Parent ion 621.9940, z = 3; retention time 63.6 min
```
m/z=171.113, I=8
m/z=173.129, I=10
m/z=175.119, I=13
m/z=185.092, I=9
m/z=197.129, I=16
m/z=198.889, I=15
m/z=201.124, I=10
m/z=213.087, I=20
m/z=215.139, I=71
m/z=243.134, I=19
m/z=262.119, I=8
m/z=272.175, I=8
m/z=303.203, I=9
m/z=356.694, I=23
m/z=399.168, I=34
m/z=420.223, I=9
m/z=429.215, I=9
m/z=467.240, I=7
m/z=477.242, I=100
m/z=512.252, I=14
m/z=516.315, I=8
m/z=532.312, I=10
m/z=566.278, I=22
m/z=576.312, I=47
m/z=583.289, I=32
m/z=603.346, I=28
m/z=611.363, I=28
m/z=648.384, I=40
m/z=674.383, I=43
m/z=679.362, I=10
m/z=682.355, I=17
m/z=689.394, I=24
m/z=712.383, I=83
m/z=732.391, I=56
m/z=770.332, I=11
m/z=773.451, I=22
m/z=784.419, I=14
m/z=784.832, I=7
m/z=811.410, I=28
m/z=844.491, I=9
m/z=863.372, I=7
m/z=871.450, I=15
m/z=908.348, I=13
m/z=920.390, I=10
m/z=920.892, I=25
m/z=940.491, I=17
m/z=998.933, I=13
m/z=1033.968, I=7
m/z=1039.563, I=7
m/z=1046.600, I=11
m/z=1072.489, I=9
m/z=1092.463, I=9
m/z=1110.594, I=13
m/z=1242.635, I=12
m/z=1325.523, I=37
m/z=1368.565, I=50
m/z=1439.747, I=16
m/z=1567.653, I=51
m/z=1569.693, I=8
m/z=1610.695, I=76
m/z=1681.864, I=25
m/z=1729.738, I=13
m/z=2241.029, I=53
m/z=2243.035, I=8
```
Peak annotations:
215.139 → a_2
243.134 → b_2
356.694 → y_6 2+
603.346 → y_11-H2O 2+
648.384 → y_6-CH4SO
712.383 → y_6
940.491 → y_8
1039.563 → y_9
1046.600 → y_10-CH4SO
1110.594 → y_10
Candidate peptides:
- ELPDWIAVEVPAM[Oxidation]IHK | high, 90%
Molecular formula: C86H134N20O24S | Calculated monoisotopic mass: 1862.9601 Da | Intensity explained: 21% | Cleavages seen: 5 of 15 | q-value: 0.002 | Observed mass: 1862.960 Da | Residues the ladder does not order: E1-L2, P3-I6, E9-V10, P11-K16

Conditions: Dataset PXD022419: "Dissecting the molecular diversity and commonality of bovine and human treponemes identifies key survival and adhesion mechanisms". Sample details: organism: Treponema phagedenis; material: cell pellet. Peptides were produced with trypsin as the protease. Measured on Q Exactive.